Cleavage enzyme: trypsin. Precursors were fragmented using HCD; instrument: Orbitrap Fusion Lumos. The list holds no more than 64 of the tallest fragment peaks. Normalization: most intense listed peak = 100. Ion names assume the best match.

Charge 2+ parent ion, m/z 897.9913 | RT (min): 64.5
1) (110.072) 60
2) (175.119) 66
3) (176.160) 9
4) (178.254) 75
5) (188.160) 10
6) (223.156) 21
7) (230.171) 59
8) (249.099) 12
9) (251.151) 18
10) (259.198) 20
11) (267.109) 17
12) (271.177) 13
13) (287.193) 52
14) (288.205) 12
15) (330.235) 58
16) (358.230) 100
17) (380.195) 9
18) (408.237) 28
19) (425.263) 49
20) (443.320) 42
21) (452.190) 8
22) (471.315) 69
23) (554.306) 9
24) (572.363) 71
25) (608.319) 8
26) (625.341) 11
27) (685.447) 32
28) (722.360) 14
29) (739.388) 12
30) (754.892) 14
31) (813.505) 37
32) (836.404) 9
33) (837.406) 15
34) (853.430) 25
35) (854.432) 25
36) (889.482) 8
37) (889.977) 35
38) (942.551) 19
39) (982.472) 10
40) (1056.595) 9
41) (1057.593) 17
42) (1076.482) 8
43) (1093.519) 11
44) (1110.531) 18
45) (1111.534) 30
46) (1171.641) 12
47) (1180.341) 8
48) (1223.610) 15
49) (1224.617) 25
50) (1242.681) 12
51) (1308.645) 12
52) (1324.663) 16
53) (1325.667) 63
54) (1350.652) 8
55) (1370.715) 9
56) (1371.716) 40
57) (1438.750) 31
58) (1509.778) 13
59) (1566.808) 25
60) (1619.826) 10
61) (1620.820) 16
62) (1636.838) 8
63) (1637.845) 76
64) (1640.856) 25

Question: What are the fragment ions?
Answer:
y1: 175.119
y2: 288.205
y3: 425.263
y4: 554.306
y5: 625.341
y6: 739.388
y7: 853.430
y8: 982.472
y9: 1110.531
y10: 1223.610
y11: 1324.663
y13(2+): 754.892
b1: 287.193
b2: 358.230
b3: 471.315
b4: 572.363
b5: 685.447
b6: 813.505
b7: 942.551
b8: 1056.595
b11: 1370.715
y2-NH3: 271.177
y3-NH3: 408.237
y5-NH3: 608.319
y6-NH3: 722.360
y7-NH3: 836.404
a1: 259.198
a2: 330.235
a3: 443.320
p-NH3(2+): 889.482
int. HI-CO: 223.156
int. EH-H2O: 249.099
int. HI: 251.151
int. EH: 267.109
int. EHI: 380.195
int. NAEH: 452.190
immonium H: 110.072
cleaved tag: 230.171
y7 iso1: 854.432

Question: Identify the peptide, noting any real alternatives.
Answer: (tmt)-GAITIQENNAEHIR
Certainty: 0.99